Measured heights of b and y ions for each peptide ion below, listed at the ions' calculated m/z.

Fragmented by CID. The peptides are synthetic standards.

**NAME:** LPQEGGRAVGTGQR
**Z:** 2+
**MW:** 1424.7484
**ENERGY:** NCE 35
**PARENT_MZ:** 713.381
1251.644	33 = b13
1215.619	2 = y12
1123.585	8 = b12
1087.560	6 = y11
1066.564	9 = b11
965.516	10 = b10
958.518	15 = y10
908.495	21 = b9
901.496	5 = y9
844.475	2 = y8
809.426	5 = b8
738.389	16 = b7
688.374	45 = y7
656.839	31 = y13++
626.326	25 = b13++
617.337	42 = y6
608.313	24 = y12++
582.288	11 = b6
562.296	2 = b12++
544.284	22 = y11++
533.786	2 = b11++
525.267	3 = b5
518.268	38 = y5
483.262	6 = b10++
479.762	100 = y10++
468.245	11 = b4
461.247	6 = y4
451.252	4 = y9++
405.217	1 = b8++
360.199	7 = y3
339.203	3 = b3
303.178	3 = y2
211.144	1 = b2

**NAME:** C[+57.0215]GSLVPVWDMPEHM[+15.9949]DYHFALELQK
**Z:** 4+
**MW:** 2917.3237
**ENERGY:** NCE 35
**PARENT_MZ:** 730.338
1371.607	1 = b12
1322.587	2 = b22++
1266.045	1 = b21++
1263.637	4 = y10
1201.551	33 = y19++
1201.524	33 = b20++
1148.610	4 = y9
1145.512	5 = b10
1103.490	36 = y17++
1035.929	3 = b17++
1014.471	13 = b9
1010.451	33 = y16++
985.547	12 = y8
967.400	8 = b16++
952.937	25 = y15++
924.747	10 = b23+++
901.098	54 = y22+++
899.444	10 = b8
887.417	67 = y14++
885.868	89 = b15++
872.087	47 = y21+++
848.488	46 = y7
834.392	100 = y20+++
828.354	15 = b14++
774.369	10 = y12++
769.019	7 = y18+++
763.657	9 = b19+++
739.978	4 = b18+++
735.996	14 = y17+++
713.365	75 = b7
705.840	41 = y11++
701.419	37 = y6
690.955	23 = b17+++
673.969	22 = y16+++
635.627	53 = y15+++
632.322	11 = y10++
630.382	21 = y5
614.297	12 = b6
591.947	32 = y14+++
574.809	100 = y9++
517.298	46 = y4
517.244	46 = b5
493.277	11 = y8++
470.896	9 = y11+++
424.747	9 = y7++
418.175	13 = b4
388.255	8 = y3
351.213	2 = y6++
329.187	4 = y8+++
315.695	1 = y5++
305.091	22 = b3
275.171	1 = y2
259.153	6 = y4++
218.059	6 = b2

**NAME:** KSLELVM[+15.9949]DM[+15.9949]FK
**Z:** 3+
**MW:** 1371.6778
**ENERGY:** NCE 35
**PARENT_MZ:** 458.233
915.431	1 = y7
817.449	1 = b7
802.347	5 = y6
703.279	100 = y5
670.413	20 = b6
622.799	4 = y10++
613.793	5 = b10++
579.283	1 = y9++
571.345	87 = b5
556.244	26 = y4
540.259	5 = b9++
522.741	3 = y8++
466.742	1 = b8++
441.217	4 = y3
409.228	18 = b7++
401.677	27 = y6++
352.143	42 = y5++
335.710	32 = b6++
329.218	2 = b3
294.181	3 = y2
286.176	3 = b5++
278.625	1 = y4++
221.112	1 = y3++
216.134	1 = b2
165.113	1 = b3++
147.113	1 = y1

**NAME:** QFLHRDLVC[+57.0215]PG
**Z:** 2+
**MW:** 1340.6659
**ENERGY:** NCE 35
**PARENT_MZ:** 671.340
1213.615	1 = y10
1169.588	14 = b9
1066.546	9 = y9
1009.558	45 = b8
953.462	12 = y8
910.489	9 = b7
816.403	10 = y7
797.405	4 = b6
682.378	2 = b5
660.302	1 = y6
633.824	8 = b10++
607.311	5 = y10++
585.298	100 = b9++
545.275	3 = y5
533.777	7 = y9++
526.277	3 = b4
505.283	6 = b8++
477.235	4 = y8++
432.191	2 = y4
399.206	1 = b6++
389.218	4 = b3
341.693	1 = b5++
333.123	38 = y3
276.134	3 = b2

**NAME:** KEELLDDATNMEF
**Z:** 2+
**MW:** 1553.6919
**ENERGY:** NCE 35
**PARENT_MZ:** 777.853
1426.604	1 = y12
1389.620	7 = b12
1297.562	1 = y11
1260.578	36 = b11
1168.519	5 = y10
1129.537	20 = b10
1055.435	9 = y9
1015.494	21 = b9
942.351	19 = y8
914.447	20 = b8
843.409	14 = b7
827.324	7 = y7
728.383	17 = b6
712.297	8 = y6
695.314	100 = b12++
641.260	9 = y5
630.792	24 = b11++
613.356	36 = b5
565.272	4 = b10++
540.212	5 = y4
508.251	1 = b9++
500.271	9 = b4
426.169	6 = y3
422.208	1 = b7++
387.187	3 = b3
295.129	5 = y2
258.145	1 = b2